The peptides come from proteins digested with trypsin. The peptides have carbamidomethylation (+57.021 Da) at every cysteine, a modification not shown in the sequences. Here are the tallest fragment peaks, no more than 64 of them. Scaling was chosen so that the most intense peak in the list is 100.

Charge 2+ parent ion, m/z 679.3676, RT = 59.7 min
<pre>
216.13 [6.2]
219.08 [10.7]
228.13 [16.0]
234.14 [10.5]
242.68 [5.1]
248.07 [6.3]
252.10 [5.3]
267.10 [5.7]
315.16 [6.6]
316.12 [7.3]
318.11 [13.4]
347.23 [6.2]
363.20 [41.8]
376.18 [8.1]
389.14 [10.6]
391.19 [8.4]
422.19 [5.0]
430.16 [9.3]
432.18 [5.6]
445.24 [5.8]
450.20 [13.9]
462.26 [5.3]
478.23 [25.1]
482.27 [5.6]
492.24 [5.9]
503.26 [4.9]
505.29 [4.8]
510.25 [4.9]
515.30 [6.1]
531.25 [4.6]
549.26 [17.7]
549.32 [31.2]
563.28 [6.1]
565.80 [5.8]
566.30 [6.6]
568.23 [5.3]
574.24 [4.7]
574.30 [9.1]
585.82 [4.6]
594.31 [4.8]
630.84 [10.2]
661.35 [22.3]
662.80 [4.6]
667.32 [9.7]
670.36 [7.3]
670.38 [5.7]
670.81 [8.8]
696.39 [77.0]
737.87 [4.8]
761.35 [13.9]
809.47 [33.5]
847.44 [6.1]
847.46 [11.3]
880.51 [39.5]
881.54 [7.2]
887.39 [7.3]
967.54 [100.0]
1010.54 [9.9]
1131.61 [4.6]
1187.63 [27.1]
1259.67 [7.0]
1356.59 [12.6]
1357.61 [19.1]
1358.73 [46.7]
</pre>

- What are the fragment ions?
  y(2) at 234.14 | y(3) at 347.23 | y(5) at 549.32 | y(6) at 696.39 | y(7) at 809.47 | y(8) at 880.51 | y(9) at 967.54 | y(10)²⁺ at 565.80 | y(11) at 1187.63 | y(11)²⁺ at 594.31 | b(3) at 228.13 | b(4) at 391.19 | b(5) at 478.23 | b(6) at 549.26 | y(2)-H2O at 216.13 | b(6)-H2O at 531.25 | parent-H2O²⁺ at 670.36 | y(10)²⁺ isotope at 566.30

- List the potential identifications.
  VAGYSALFTTLSK, 0.99

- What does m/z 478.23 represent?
  At m/z 478.23 the ion is b(5), which denotes the first 5 residues (VAGYS), charge 1+.

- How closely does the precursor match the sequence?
  Using the theoretical m/z of 679.3717, one obtains an error of -6.1 ppm.

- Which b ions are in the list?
  b3, b4, b5 and b6.